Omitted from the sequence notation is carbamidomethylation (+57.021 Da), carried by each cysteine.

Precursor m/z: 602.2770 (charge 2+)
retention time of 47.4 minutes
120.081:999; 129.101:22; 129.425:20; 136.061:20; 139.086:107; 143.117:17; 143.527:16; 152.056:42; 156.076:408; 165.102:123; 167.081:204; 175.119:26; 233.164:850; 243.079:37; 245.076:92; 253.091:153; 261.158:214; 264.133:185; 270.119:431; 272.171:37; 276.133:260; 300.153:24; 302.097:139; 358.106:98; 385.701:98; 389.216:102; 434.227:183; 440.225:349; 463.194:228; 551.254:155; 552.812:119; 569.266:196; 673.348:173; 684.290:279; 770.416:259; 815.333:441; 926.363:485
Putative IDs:
* IFQMDEGLNH (prob. 99%)
Mods: none
Error: +0.4 ppm
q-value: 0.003
Specificity: one end was not made by the enzyme
Order not fixed by the main ion series: I1-F2, G7-L8
Annotated peaks:
120.081:999 Imm-F; 129.101:22 ?; 129.425:20 ?; 136.061:20 ?; 139.086:107 ?; 143.117:17 ?; 143.527:16 ?; 152.056:42 ?; 156.076:408 y1; 165.102:123 ?; 167.081:204 ?; 175.119:26 ?; 233.164:850 a2; 243.079:37 ?; 245.076:92 DE internal; 253.091:153 y2-NH3; 261.158:214 b2; 264.133:185 ?; 270.119:431 y2; 272.171:37 ?; 276.133:260 y5-H2O++; 300.153:24 EGL internal; 302.097:139 DEG internal; 358.106:98 ?; 385.701:98 ?; 389.216:102 b3; 434.227:183 ?; 440.225:349 y4; 463.194:228 y8-H2O++; 551.254:155 y5-H2O; 552.812:119 ?; 569.266:196 y5; 673.348:173 ?; 684.290:279 y6; 770.416:259 ?; 815.333:441 y7; 926.363:485 y8-NH3

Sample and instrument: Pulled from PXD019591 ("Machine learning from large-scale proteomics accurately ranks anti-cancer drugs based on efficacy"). The origin of the sample is Homo sapiens. The sample: material: cancer cell line. Protease for the digest: trypsin. MS instrument: Q Exactive Plus.